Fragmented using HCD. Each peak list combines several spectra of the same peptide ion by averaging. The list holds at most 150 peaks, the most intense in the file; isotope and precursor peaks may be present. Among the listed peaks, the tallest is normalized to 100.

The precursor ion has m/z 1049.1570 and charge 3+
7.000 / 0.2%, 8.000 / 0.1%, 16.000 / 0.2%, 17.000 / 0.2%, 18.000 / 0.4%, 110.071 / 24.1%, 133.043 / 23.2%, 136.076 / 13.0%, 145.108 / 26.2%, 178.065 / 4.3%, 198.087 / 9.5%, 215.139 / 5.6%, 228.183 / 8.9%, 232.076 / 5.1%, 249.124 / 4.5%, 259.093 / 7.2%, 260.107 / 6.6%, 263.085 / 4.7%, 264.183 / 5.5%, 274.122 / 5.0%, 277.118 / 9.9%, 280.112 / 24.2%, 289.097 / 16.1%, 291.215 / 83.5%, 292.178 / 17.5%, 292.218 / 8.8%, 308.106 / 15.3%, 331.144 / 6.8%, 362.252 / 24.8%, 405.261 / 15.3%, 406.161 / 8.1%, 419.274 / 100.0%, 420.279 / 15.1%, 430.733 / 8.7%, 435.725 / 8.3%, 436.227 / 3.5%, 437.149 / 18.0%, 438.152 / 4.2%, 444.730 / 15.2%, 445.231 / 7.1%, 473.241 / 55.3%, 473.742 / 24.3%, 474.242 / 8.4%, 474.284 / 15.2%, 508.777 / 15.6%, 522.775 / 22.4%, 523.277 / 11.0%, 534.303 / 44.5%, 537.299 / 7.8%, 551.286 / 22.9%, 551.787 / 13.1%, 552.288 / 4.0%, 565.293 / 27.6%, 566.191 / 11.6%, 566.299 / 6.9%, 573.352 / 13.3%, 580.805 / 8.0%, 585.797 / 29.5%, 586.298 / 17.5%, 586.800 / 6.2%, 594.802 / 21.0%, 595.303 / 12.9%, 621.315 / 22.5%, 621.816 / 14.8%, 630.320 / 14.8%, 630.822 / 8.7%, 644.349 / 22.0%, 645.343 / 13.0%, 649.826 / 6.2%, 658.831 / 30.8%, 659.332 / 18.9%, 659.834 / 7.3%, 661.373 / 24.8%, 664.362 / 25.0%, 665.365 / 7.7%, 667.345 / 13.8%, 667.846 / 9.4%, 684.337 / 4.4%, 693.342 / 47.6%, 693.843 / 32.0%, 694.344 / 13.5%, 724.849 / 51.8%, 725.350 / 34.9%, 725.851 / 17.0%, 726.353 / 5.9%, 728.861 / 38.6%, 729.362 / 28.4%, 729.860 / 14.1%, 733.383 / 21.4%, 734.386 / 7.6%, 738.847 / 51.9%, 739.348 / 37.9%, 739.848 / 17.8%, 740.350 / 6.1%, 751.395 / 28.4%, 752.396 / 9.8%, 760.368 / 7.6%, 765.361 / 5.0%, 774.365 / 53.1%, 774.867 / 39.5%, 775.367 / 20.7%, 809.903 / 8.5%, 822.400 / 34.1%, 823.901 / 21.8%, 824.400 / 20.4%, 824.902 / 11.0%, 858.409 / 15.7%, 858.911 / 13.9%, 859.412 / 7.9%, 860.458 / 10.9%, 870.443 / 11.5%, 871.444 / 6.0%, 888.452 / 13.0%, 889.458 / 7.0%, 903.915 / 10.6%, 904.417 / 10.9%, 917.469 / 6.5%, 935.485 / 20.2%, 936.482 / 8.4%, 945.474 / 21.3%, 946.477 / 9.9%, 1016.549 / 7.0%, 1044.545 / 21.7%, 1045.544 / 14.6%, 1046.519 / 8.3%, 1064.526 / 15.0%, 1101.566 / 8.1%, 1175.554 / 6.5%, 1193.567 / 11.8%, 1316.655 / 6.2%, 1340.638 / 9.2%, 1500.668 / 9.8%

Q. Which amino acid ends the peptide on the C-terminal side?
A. Lysine, written K.

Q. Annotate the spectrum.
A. 291.215 = y1, 362.252 = y2, 419.274 = y3, 661.373 = y5, 292.178 = b1, 405.261 = b2, 565.293 = b3, 664.362 = b4, 751.395 = b5, 888.452 = b6, 444.730 = b6²⁺, 945.474 = b7, 473.241 = b7²⁺, 1044.545 = b8, 522.775 = b8²⁺, 1101.566 = b9, 551.286 = b9²⁺, 594.802 = b10²⁺, 630.320 = b11²⁺, 1316.655 = b12, 658.831 = b12²⁺, 738.847 = b13²⁺, 774.365 = b14²⁺, 823.901 = b15²⁺, 903.915 = b16²⁺, 644.349 = y5-NH3, 917.469 = y7-NH3, 1175.554 = y9-NH3, 733.383 = b5-H2O, 870.443 = b6-H2O, 435.725 = b6-H2O²⁺, 585.797 = b10-H2O²⁺, 621.315 = b11-H2O²⁺, 649.826 = b12-H2O²⁺, 765.361 = b14-H2O²⁺, 264.183 = a1, 537.299 = a3, 860.458 = a6, 1016.549 = a8, 232.076 = internal-C[Carbamidomethyl]A, 249.124 = internal-FE-CO, 259.093 = internal-EE, 260.107 = internal-C[Carbamidomethyl]V, 274.122 = internal-LC[Carbamidomethyl], 277.118 = internal-FE, 280.112 = internal-C[Carbamidomethyl]F-CO, 289.097 = internal-C[Carbamidomethyl]Q, 308.106 = internal-C[Carbamidomethyl]F, 331.144 = internal-C[Carbamidomethyl]AV, 406.161 = internal-FEE, 437.149 = internal-C[Carbamidomethyl]FE, 566.191 = internal-C[Carbamidomethyl]FEE, 110.071 = H immonium, 133.043 = C(cam) immonium, 145.108 = whole tag, 292.218 = y1+i, 420.279 = y3+i, 436.227 = b6-H2O²⁺+i, 438.152 = internal-C[Carbamidomethyl]FE+i, 445.231 = b6²⁺+i, 473.742 = b7²⁺+i, 474.242 = b7²⁺+2i, 523.277 = b8²⁺+i, 551.787 = b9²⁺+i, 552.288 = b9²⁺+2i, 566.299 = b3+i, 586.298 = b10-H2O²⁺+i, 586.800 = b10-H2O²⁺+2i, 595.303 = b10²⁺+i, 621.816 = b11-H2O²⁺+i, 630.822 = b11²⁺+i, 645.343 = y5-NH3+i, 659.332 = b12²⁺+i, 659.834 = b12²⁺+2i, 665.365 = b4+i, 734.386 = b5-H2O+i, 739.348 = b13²⁺+i, 739.848 = b13²⁺+2i, 740.350 = b13²⁺+3i, 752.396 = b5+i, 774.867 = b14²⁺+i, 775.367 = b14²⁺+2i, 824.400 = b15²⁺+i, 824.902 = b15²⁺+2i, 871.444 = b6-H2O+i, 889.458 = b6+i, 904.417 = b16²⁺+i, 946.477 = b7+i, 1045.544 = b8+i

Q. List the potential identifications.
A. [iTRAQ4plex]-FLC[Carbamidomethyl]VSHGVGSAGC[Carbamidomethyl]AVC[Carbamidomethyl]FEELC[Carbamidomethyl]QNGAK[iTRAQ4plex] [high]

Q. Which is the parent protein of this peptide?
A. Purine nucleoside phosphorylase (PNP, Q8I3X4), residues 59 to 84.

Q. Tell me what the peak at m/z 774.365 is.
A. The signal at m/z 774.365 corresponds to b14²⁺, namely the first 14 residues (FLCVSHGVGSAGCA), charge 2+.

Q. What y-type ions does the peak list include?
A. y1, y2, y3 and y5.